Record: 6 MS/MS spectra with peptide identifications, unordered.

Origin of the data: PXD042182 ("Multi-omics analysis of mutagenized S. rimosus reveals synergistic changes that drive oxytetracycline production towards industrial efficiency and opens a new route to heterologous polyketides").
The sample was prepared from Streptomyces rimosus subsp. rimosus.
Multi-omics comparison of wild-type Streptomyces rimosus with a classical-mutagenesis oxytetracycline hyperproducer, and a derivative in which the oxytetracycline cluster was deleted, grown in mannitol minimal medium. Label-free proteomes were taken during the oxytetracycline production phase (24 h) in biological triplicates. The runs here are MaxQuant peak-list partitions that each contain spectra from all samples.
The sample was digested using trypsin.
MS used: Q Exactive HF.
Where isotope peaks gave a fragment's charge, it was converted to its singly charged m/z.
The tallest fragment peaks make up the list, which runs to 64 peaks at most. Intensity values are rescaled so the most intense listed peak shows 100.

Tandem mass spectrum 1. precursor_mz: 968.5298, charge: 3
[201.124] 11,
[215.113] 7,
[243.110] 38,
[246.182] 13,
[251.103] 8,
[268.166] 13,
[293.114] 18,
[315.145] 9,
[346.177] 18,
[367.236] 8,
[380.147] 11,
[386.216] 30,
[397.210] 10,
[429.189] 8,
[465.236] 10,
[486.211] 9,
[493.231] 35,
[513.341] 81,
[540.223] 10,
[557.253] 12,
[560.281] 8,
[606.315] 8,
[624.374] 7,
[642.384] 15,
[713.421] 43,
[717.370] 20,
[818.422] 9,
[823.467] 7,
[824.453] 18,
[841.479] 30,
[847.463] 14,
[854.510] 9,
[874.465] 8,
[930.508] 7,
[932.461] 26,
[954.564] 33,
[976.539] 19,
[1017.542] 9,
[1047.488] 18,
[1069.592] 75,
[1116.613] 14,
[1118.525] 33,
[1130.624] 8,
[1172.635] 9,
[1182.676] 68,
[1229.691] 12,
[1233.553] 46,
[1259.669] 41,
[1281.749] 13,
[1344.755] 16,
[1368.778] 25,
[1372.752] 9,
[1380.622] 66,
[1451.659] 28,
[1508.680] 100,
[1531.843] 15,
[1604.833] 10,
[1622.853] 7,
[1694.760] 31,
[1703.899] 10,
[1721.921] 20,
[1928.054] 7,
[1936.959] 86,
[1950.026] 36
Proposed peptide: LSYEINKKPEGIYSVIDLQAEPAVVK
ID confidence: 0.99
Chemical formula: C133H215N31O41
Share of listed intensity explained: 52%
Cleavages seen: 16 of 25
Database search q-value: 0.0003
Order not fixed by the main ion series: L1-S2, Y3-E4, N6-K8, P9-G11, P22-V24, V25-K26
Fragment matches:
[201.124] 11 = b2,
[215.113] 7 = unknown,
[243.110] 38 = unknown,
[246.182] 13 = y2,
[251.103] 8 = int. SY,
[268.166] 13 = int. PAV,
[293.114] 18 = int. YE,
[315.145] 9 = unknown,
[346.177] 18 = b3-18,
[367.236] 8 = int. PAVV,
[380.147] 11 = int. SYE,
[386.216] 30 = unknown,
[397.210] 10 = int. PEGI,
[429.189] 8 = unknown,
[465.236] 10 = a4,
[486.211] 9 = unknown,
[493.231] 35 = b4,
[513.341] 81 = y5,
[540.223] 10 = unknown,
[557.253] 12 = unknown,
[560.281] 8 = unknown,
[606.315] 8 = b5,
[624.374] 7 = y6-18,
[642.384] 15 = y6,
[713.421] 43 = y7,
[717.370] 20 = unknown,
[818.422] 9 = unknown,
[823.467] 7 = y8-18,
[824.453] 18 = y8-17,
[841.479] 30 = y8,
[847.463] 14 = unknown,
[854.510] 9 = unknown,
[874.465] 8 = unknown,
[930.508] 7 = unknown,
[932.461] 26 = unknown,
[954.564] 33 = y9,
[976.539] 19 = unknown,
[1017.542] 9 = unknown,
[1047.488] 18 = unknown,
[1069.592] 75 = y10,
[1116.613] 14 = unknown,
[1118.525] 33 = unknown,
[1130.624] 8 = unknown,
[1172.635] 9 = unknown,
[1182.676] 68 = y11,
[1229.691] 12 = unknown,
[1233.553] 46 = unknown,
[1259.669] 41 = b11,
[1281.749] 13 = y12,
[1344.755] 16 = a12,
[1368.778] 25 = y13,
[1372.752] 9 = b12,
[1380.622] 66 = unknown,
[1451.659] 28 = unknown,
[1508.680] 100 = unknown,
[1531.843] 15 = y14,
[1604.833] 10 = b14-18,
[1622.853] 7 = b14,
[1694.760] 31 = unknown,
[1703.899] 10 = b15-18,
[1721.921] 20 = b15,
[1928.054] 7 = y18,
[1936.959] 86 = unknown,
[1950.026] 36 = b17

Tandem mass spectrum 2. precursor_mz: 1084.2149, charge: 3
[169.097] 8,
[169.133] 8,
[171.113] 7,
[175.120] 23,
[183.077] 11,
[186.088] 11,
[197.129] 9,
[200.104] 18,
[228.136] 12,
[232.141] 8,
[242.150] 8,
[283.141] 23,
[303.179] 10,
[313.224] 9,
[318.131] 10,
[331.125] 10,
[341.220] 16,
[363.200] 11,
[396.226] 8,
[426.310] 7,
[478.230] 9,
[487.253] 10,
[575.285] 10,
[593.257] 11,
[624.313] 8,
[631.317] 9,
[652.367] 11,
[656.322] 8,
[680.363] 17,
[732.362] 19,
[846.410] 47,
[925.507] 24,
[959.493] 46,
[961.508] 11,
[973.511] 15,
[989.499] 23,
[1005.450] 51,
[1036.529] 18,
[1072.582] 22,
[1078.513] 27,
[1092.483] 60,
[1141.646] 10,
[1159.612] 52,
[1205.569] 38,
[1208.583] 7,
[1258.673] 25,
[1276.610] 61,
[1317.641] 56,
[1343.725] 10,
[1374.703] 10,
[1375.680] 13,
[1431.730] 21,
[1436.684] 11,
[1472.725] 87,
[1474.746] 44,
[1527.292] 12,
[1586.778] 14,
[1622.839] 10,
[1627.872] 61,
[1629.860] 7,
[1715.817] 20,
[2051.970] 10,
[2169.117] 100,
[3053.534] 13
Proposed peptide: AQPGQIAAVSHGC(cam)PAALFTDVSILNTAQEAGR
ID confidence: 0.90
Chemical formula: C139H224N42O46S
Share of listed intensity explained: 28%
Cleavages seen: 12 of 31
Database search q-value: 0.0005
Order not fixed by the main ion series: A1-Q2, P3-F18, T19-D20, A27-E29
Fragment matches:
[169.097] 8 = unknown,
[169.133] 8 = unknown,
[171.113] 7 = unknown,
[175.120] 23 = y1,
[183.077] 11 = b2-17,
[186.088] 11 = unknown,
[197.129] 9 = unknown,
[200.104] 18 = b2,
[228.136] 12 = unknown,
[232.141] 8 = y2,
[242.150] 8 = int. AAV,
[283.141] 23 = int. QPG,
[303.179] 10 = y3,
[313.224] 9 = unknown,
[318.131] 10 = unknown,
[331.125] 10 = unknown,
[341.220] 16 = int. ILN,
[363.200] 11 = unknown,
[396.226] 8 = int. PGQI,
[426.310] 7 = unknown,
[478.230] 9 = unknown,
[487.253] 10 = unknown,
[575.285] 10 = unknown,
[593.257] 11 = unknown,
[624.313] 8 = unknown,
[631.317] 9 = y6,
[652.367] 11 = unknown,
[656.322] 8 = unknown,
[680.363] 17 = unknown,
[732.362] 19 = y7,
[846.410] 47 = y8,
[925.507] 24 = unknown,
[959.493] 46 = y9,
[961.508] 11 = unknown,
[973.511] 15 = unknown,
[989.499] 23 = unknown,
[1005.450] 51 = unknown,
[1036.529] 18 = unknown,
[1072.582] 22 = y10,
[1078.513] 27 = unknown,
[1092.483] 60 = unknown,
[1141.646] 10 = unknown,
[1159.612] 52 = y11,
[1205.569] 38 = unknown,
[1208.583] 7 = unknown,
[1258.673] 25 = y12,
[1276.610] 61 = unknown,
[1317.641] 56 = unknown,
[1343.725] 10 = unknown,
[1374.703] 10 = unknown,
[1375.680] 13 = unknown,
[1431.730] 21 = unknown,
[1436.684] 11 = unknown,
[1472.725] 87 = unknown,
[1474.746] 44 = y14,
[1527.292] 12 = unknown,
[1586.778] 14 = unknown,
[1622.839] 10 = unknown,
[1627.872] 61 = unknown,
[1629.860] 7 = unknown,
[1715.817] 20 = unknown,
[2051.970] 10 = unknown,
[2169.117] 100 = unknown,
[3053.534] 13 = unknown

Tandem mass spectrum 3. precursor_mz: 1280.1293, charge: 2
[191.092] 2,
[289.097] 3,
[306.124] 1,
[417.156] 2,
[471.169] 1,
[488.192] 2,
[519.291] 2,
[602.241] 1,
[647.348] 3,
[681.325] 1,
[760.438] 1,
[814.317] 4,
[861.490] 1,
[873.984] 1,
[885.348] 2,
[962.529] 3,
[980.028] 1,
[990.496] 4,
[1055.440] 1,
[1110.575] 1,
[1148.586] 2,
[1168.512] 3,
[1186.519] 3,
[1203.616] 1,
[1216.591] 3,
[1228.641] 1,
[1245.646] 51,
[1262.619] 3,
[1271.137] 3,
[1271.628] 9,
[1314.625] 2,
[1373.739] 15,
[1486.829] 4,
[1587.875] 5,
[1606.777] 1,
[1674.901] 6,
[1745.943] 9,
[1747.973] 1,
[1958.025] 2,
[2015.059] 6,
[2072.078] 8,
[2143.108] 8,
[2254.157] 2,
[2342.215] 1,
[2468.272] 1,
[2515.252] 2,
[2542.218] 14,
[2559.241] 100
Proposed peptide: C(cam)GAQAGGPDASTIKPGETTIQGSVTR
ID confidence: 0.99
Chemical formula: C104H175N33O40S
Share of listed intensity explained: 87%
Cleavages seen: 18 of 25
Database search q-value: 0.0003
Order not fixed by the main ion series: C1-G2, P8-D9, G16-E17, G22-R26
Fragment matches:
[191.092] 2 = unknown,
[289.097] 3 = b3,
[306.124] 1 = unknown,
[417.156] 2 = b4,
[471.169] 1 = b5-17,
[488.192] 2 = b5,
[519.291] 2 = y5,
[602.241] 1 = b7,
[647.348] 3 = y6,
[681.325] 1 = unknown,
[760.438] 1 = y7,
[814.317] 4 = b9,
[861.490] 1 = y8,
[873.984] 1 = unknown,
[885.348] 2 = b10,
[962.529] 3 = y9,
[980.028] 1 = unknown,
[990.496] 4 = unknown,
[1055.440] 1 = unknown,
[1110.575] 1 = unknown,
[1148.586] 2 = y11,
[1168.512] 3 = b13-18,
[1186.519] 3 = b13,
[1203.616] 1 = unknown,
[1216.591] 3 = unknown,
[1228.641] 1 = unknown,
[1245.646] 51 = y12,
[1262.619] 3 = unknown,
[1271.137] 3 = prec-18^2+,
[1271.628] 9 = prec-17^2+,
[1314.625] 2 = b14,
[1373.739] 15 = y13,
[1486.829] 4 = y14,
[1587.875] 5 = y15,
[1606.777] 1 = unknown,
[1674.901] 6 = y16,
[1745.943] 9 = y17,
[1747.973] 1 = unknown,
[1958.025] 2 = y19,
[2015.059] 6 = y20,
[2072.078] 8 = y21,
[2143.108] 8 = y22,
[2254.157] 2 = y23-17,
[2342.215] 1 = y24,
[2468.272] 1 = unknown,
[2515.252] 2 = unknown,
[2542.218] 14 = unknown,
[2559.241] 100 = prec

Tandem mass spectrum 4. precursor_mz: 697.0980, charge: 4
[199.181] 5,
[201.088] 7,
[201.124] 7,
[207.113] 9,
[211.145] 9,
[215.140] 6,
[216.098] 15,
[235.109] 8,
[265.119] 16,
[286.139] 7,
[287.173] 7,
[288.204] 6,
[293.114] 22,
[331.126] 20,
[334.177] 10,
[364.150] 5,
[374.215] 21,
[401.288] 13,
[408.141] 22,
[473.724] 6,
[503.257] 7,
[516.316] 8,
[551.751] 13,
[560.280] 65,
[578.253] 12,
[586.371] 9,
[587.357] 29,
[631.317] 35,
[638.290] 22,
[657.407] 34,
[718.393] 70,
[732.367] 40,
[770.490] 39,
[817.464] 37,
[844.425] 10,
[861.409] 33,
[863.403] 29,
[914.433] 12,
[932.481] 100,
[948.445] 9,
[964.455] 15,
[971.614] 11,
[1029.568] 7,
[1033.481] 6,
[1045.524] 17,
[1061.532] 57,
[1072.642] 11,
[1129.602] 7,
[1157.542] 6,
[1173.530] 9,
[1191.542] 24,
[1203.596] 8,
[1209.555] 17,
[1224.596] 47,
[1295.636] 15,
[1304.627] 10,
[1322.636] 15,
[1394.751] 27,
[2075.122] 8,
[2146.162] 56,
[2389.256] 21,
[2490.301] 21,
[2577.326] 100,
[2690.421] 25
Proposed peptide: SIGHQDPGATSSALLFSALAETAGEGAAR
ID confidence: 0.99
Chemical formula: C118H189N35O43
Share of listed intensity explained: 28%
Cleavages seen: 14 of 28
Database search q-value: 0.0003
Order not fixed by the main ion series: S1-I2, G3-D6, P7-A9, S11-A13, L15-F16, S17-A18, L19-A20, G26-R29
Fragment matches:
[199.181] 5 = unknown,
[201.088] 7 = unknown,
[201.124] 7 = b2,
[207.113] 9 = unknown,
[211.145] 9 = unknown,
[215.140] 6 = unknown,
[216.098] 15 = unknown,
[235.109] 8 = unknown,
[265.119] 16 = unknown,
[286.139] 7 = unknown,
[287.173] 7 = unknown,
[288.204] 6 = unknown,
[293.114] 22 = unknown,
[331.126] 20 = unknown,
[334.177] 10 = unknown,
[364.150] 5 = unknown,
[374.215] 21 = y4,
[401.288] 13 = unknown,
[408.141] 22 = unknown,
[473.724] 6 = b10-18^2+,
[503.257] 7 = y5,
[516.316] 8 = unknown,
[551.751] 13 = unknown,
[560.280] 65 = y6,
[578.253] 12 = unknown,
[586.371] 9 = unknown,
[587.357] 29 = unknown,
[631.317] 35 = y7,
[638.290] 22 = b6,
[657.407] 34 = unknown,
[718.393] 70 = unknown,
[732.367] 40 = y8,
[770.490] 39 = unknown,
[817.464] 37 = unknown,
[844.425] 10 = unknown,
[861.409] 33 = y9,
[863.403] 29 = b9,
[914.433] 12 = y10-18,
[932.481] 100 = unknown,
[948.445] 9 = unknown,
[964.455] 15 = b10,
[971.614] 11 = unknown,
[1029.568] 7 = unknown,
[1033.481] 6 = b11-18,
[1045.524] 17 = y11,
[1061.532] 57 = unknown,
[1072.642] 11 = unknown,
[1129.602] 7 = unknown,
[1157.542] 6 = unknown,
[1173.530] 9 = unknown,
[1191.542] 24 = b13-18,
[1203.596] 8 = y13,
[1209.555] 17 = b13,
[1224.596] 47 = unknown,
[1295.636] 15 = unknown,
[1304.627] 10 = b14-18,
[1322.636] 15 = b14,
[1394.751] 27 = unknown,
[2075.122] 8 = unknown,
[2146.162] 56 = unknown,
[2389.256] 21 = unknown,
[2490.301] 21 = unknown,
[2577.326] 100 = unknown,
[2690.421] 25 = unknown

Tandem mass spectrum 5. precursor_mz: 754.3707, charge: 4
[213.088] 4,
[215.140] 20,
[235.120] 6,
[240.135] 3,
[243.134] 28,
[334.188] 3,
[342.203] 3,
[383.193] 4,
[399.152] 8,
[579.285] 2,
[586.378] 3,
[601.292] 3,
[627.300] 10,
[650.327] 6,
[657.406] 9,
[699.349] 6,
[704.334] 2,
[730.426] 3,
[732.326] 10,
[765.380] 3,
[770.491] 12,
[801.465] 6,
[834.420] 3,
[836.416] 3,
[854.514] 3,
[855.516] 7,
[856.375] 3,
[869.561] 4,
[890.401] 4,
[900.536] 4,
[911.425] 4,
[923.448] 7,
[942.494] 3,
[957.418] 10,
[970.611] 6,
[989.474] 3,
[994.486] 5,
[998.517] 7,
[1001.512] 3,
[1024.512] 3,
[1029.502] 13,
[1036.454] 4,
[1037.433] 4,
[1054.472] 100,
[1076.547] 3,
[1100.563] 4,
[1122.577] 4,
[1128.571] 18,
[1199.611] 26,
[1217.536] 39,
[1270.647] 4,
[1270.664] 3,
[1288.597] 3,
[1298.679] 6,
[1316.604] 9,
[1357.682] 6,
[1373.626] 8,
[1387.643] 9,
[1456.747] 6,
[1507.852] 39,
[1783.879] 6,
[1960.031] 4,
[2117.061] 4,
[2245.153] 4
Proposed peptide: LEVSAPDADPHVPSLVAVYPTNDWHER
ID confidence: 0.90
Chemical formula: C135H200N36O43
Share of listed intensity explained: 51%
Cleavages seen: 11 of 26
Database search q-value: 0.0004
Order not fixed by the main ion series: L1-E2, S4-D9, P10-V12, P13-V16, N22-D23, W24-R27
Fragment matches:
[213.088] 4 = int. PD,
[215.140] 20 = a2,
[235.120] 6 = int. PH,
[240.135] 3 = unknown,
[243.134] 28 = b2,
[334.188] 3 = int. PHV,
[342.203] 3 = b3,
[383.193] 4 = unknown,
[399.152] 8 = int. PDAD,
[579.285] 2 = unknown,
[586.378] 3 = unknown,
[601.292] 3 = unknown,
[627.300] 10 = y4,
[650.327] 6 = unknown,
[657.406] 9 = unknown,
[699.349] 6 = unknown,
[704.334] 2 = unknown,
[730.426] 3 = unknown,
[732.326] 10 = unknown,
[765.380] 3 = b8-18,
[770.491] 12 = unknown,
[801.465] 6 = unknown,
[834.420] 3 = unknown,
[836.416] 3 = unknown,
[854.514] 3 = unknown,
[855.516] 7 = unknown,
[856.375] 3 = y6,
[869.561] 4 = unknown,
[890.401] 4 = unknown,
[900.536] 4 = unknown,
[911.425] 4 = unknown,
[923.448] 7 = unknown,
[942.494] 3 = unknown,
[957.418] 10 = y7,
[970.611] 6 = unknown,
[989.474] 3 = unknown,
[994.486] 5 = unknown,
[998.517] 7 = unknown,
[1001.512] 3 = unknown,
[1024.512] 3 = unknown,
[1029.502] 13 = unknown,
[1036.454] 4 = y8-18,
[1037.433] 4 = unknown,
[1054.472] 100 = y8,
[1076.547] 3 = unknown,
[1100.563] 4 = unknown,
[1122.577] 4 = unknown,
[1128.571] 18 = b22-17^2+,
[1199.611] 26 = unknown,
[1217.536] 39 = y9,
[1270.647] 4 = unknown,
[1270.664] 3 = unknown,
[1288.597] 3 = unknown,
[1298.679] 6 = unknown,
[1316.604] 9 = y10,
[1357.682] 6 = unknown,
[1373.626] 8 = unknown,
[1387.643] 9 = y11,
[1456.747] 6 = unknown,
[1507.852] 39 = unknown,
[1783.879] 6 = y15,
[1960.031] 4 = unknown,
[2117.061] 4 = y18,
[2245.153] 4 = unknown

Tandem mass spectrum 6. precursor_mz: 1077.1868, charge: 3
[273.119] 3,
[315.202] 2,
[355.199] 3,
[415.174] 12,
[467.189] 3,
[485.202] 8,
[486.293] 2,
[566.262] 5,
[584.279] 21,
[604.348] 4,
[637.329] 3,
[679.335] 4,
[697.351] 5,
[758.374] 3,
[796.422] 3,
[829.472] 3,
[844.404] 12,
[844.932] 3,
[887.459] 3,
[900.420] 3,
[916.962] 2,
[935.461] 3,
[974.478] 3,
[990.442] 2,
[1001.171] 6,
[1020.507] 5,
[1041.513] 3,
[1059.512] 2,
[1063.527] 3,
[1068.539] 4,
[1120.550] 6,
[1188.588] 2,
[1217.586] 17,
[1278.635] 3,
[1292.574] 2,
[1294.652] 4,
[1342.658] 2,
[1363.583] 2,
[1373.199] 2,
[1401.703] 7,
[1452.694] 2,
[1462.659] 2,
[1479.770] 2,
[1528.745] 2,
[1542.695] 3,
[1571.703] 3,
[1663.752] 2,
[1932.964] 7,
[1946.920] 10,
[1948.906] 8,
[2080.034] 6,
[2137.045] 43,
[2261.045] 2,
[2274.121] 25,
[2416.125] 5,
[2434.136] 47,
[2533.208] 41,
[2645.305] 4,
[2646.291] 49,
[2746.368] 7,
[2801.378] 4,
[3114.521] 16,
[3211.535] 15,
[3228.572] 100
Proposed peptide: DGGPTGVLVC(cam)HGFTGSPQSVRPWAEYLADR
ID confidence: 0.90
Chemical formula: C142H213N41O44S
Share of listed intensity explained: 52%
Cleavages seen: 13 of 29
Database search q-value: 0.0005
Order not fixed by the main ion series: G2-T5, T14-S16, P17-R21, P22-E25, Y26-R30
Fragment matches:
[273.119] 3 = y2-17,
[315.202] 2 = unknown,
[355.199] 3 = int. PTGV,
[415.174] 12 = unknown,
[467.189] 3 = b6-18,
[485.202] 8 = b6,
[486.293] 2 = unknown,
[566.262] 5 = b7-18,
[584.279] 21 = unknown,
[604.348] 4 = unknown,
[637.329] 3 = y5,
[679.335] 4 = b8-18,
[697.351] 5 = b8,
[758.374] 3 = unknown,
[796.422] 3 = b9,
[829.472] 3 = unknown,
[844.404] 12 = unknown,
[844.932] 3 = unknown,
[887.459] 3 = unknown,
[900.420] 3 = unknown,
[916.962] 2 = unknown,
[935.461] 3 = unknown,
[974.478] 3 = unknown,
[990.442] 2 = unknown,
[1001.171] 6 = unknown,
[1020.507] 5 = unknown,
[1041.513] 3 = unknown,
[1059.512] 2 = unknown,
[1063.527] 3 = unknown,
[1068.539] 4 = unknown,
[1120.550] 6 = y9,
[1188.588] 2 = unknown,
[1217.586] 17 = y21^2+,
[1278.635] 3 = unknown,
[1292.574] 2 = unknown,
[1294.652] 4 = unknown,
[1342.658] 2 = unknown,
[1363.583] 2 = unknown,
[1373.199] 2 = y24^2+,
[1401.703] 7 = y25^2+,
[1452.694] 2 = unknown,
[1462.659] 2 = unknown,
[1479.770] 2 = unknown,
[1528.745] 2 = unknown,
[1542.695] 3 = b16,
[1571.703] 3 = unknown,
[1663.752] 2 = unknown,
[1932.964] 7 = y17,
[1946.920] 10 = unknown,
[1948.906] 8 = unknown,
[2080.034] 6 = y18,
[2137.045] 43 = y19,
[2261.045] 2 = unknown,
[2274.121] 25 = y20,
[2416.125] 5 = y21-18,
[2434.136] 47 = y21,
[2533.208] 41 = y22,
[2645.305] 4 = unknown,
[2646.291] 49 = y23,
[2746.368] 7 = unknown,
[2801.378] 4 = unknown,
[3114.521] 16 = y29,
[3211.535] 15 = unknown,
[3228.572] 100 = unknown